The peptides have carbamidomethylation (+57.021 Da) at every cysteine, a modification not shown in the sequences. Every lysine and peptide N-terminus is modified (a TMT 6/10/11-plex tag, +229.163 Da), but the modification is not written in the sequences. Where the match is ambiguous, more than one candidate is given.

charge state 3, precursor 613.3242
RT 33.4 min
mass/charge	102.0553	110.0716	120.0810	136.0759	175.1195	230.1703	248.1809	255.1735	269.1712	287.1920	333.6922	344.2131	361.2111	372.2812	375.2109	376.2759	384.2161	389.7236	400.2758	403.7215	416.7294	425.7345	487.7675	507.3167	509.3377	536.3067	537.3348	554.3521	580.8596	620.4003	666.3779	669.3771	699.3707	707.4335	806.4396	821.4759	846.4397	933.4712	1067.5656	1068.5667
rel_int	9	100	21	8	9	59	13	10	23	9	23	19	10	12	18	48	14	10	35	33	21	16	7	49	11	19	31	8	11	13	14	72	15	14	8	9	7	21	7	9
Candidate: NPIDHVSFYCK (highly likely)
Calculated mass: 1836.9598 Da | Precursor error: -4.9 ppm | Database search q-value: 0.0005 | Protein's organism: Homo sapiens | Precursor neutral mass: 1836.951 Da
Annotation: 110.0716 (Imm-H), 120.0810 (Imm-F), 136.0759 (Imm-Y), 230.1703 (whole tag), 344.2131 (b1), 376.2759 (y1), 403.7215 (b5^2), 487.7675 (b7-18^2), 536.3067 (y2), 554.3521 (b3), 669.3771 (b4), 699.3707 (y3), 806.4396 (b5), 846.4397 (y4), 933.4712 (y5)

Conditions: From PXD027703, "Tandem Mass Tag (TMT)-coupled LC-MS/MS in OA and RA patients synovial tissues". This sample is of Homo sapiens origin. Recorded for this sample: run type: fraction series; material: synovial tissue; mixed groups: rheumatoid arthritis pools and osteoarthritis pools; extract: high pH reversed-phase peptide fraction. Digestion protease: trypsin. The spectra come from Q Exactive, and fragmentation was by HCD.